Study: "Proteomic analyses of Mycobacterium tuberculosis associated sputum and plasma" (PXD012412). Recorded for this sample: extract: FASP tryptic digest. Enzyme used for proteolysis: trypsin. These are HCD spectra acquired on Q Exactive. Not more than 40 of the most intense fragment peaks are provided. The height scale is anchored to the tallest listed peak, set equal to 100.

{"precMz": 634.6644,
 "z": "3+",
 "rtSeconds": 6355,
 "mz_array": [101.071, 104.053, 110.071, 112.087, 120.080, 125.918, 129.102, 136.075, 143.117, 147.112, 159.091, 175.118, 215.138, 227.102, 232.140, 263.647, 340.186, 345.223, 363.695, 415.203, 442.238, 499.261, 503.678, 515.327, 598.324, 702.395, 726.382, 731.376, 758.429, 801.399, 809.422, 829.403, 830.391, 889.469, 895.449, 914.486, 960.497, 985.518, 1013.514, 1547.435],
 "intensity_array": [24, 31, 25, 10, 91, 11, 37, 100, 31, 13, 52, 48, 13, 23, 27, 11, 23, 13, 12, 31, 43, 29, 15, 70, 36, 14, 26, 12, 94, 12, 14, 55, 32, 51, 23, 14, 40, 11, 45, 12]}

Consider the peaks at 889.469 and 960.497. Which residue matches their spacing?
The step is 71.028; alanine (A) has residue mass 71.037 and matches it.

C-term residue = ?
Residue: arginine (R).

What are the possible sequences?
RLGN[+0.9840]GVQCLAMGWGLLGR (prob. 95%)

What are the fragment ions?
758.429,y7
515.327,y5
829.403,b8
159.091,imm. W
889.469,y8
175.118,y1
1013.514,b10
442.238,b4
960.497,y9
598.324,b6
415.203,b8^2+
104.053,imm. M
499.261,b5
232.140,y2
726.382,b7
101.071,imm. Q
345.223,y3
801.399,a8
363.695,b7^2+
985.518,a10
112.087,imm. R-17